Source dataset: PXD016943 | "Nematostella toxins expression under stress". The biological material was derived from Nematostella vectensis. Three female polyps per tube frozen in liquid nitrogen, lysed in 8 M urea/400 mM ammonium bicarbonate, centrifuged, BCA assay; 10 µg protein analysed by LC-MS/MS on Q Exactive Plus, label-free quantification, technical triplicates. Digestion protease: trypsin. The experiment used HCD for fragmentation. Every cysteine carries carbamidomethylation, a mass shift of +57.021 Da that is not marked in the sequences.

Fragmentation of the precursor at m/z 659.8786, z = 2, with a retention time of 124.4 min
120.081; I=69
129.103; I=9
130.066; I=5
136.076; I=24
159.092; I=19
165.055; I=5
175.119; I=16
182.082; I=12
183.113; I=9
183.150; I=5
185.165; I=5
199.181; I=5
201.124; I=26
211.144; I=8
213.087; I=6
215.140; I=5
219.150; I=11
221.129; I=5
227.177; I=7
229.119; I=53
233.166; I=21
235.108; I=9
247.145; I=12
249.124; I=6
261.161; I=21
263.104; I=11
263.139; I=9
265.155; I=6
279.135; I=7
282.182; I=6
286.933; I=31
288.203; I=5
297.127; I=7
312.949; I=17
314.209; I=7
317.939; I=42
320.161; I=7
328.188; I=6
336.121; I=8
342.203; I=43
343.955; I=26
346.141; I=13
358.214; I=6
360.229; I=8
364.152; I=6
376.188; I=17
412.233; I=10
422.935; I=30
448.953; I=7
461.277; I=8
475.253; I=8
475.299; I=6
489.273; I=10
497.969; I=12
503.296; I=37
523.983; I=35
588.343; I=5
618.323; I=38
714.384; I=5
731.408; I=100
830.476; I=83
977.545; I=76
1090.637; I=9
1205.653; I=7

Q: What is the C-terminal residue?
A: That is arginine (R).

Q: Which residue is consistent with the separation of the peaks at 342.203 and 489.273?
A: The two peaks differ by 147.070; this matches phenylalanine (F), residue mass 147.068.

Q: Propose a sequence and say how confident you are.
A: LDIFVLDNTLR
P(correct): 0.99
Not ruled out: none close

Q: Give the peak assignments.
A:
731.408 y6+
830.476 y7+
977.545 y8+
120.081 F immonium
229.119 b2+
342.203 b3+
618.323 y5+
503.296 y4+
201.124 a2+
233.166 int. IF-CO
261.161 int. IF
376.188 int. DIF
175.119 y1+
247.145 int. FV
219.150 int. FV-CO
489.273 b4+
1090.637 y9+
461.277 a4+
475.253 int. DIFV
360.229 int. IFV
314.209 a3+
1205.653 y10+
328.188 int. VLD
288.203 y2+
588.343 b5+
714.384 y6-NH3+
215.140 int. TL